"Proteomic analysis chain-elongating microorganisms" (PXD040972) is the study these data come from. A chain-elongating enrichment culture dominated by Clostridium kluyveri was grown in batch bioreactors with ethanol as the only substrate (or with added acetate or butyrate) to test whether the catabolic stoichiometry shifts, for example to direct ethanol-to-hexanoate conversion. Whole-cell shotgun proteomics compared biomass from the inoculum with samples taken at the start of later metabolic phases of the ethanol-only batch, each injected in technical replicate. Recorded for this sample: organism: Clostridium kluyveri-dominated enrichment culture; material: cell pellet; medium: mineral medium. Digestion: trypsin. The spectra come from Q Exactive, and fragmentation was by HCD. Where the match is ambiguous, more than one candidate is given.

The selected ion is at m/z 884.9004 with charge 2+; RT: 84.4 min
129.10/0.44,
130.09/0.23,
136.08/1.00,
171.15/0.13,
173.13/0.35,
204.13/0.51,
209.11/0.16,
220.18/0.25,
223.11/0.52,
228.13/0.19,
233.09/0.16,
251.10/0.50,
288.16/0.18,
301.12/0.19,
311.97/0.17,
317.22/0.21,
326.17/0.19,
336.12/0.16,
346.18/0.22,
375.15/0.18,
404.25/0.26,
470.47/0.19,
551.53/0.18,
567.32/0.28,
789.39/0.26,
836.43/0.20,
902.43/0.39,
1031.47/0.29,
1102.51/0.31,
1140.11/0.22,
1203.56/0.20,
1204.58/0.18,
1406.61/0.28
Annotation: 129.10 [y(1)-18], 130.09 [y(1)-17], 136.08 [Y immonium], 204.13 [y(2)], 223.11 [a(2)], 233.09 [b(2)-18], 251.10 [b(2)], 288.16 [internal SIS], 317.22 [y(3)], 346.18 [b(3)-18], 375.15 [internal SDTA], 404.25 [y(4)], 567.32 [y(5)], 902.43 [y(8)], 1031.47 [y(9)], 1102.51 [y(10)], 1203.56 [y(11)]
Candidate: YSISDTAEYGDYSIGK
Confidence: near certain
Mods: none
Error: +1.3 ppm
Stretches of unproven order: Y1-S2, I3-D5, Y9-D11, G15-K16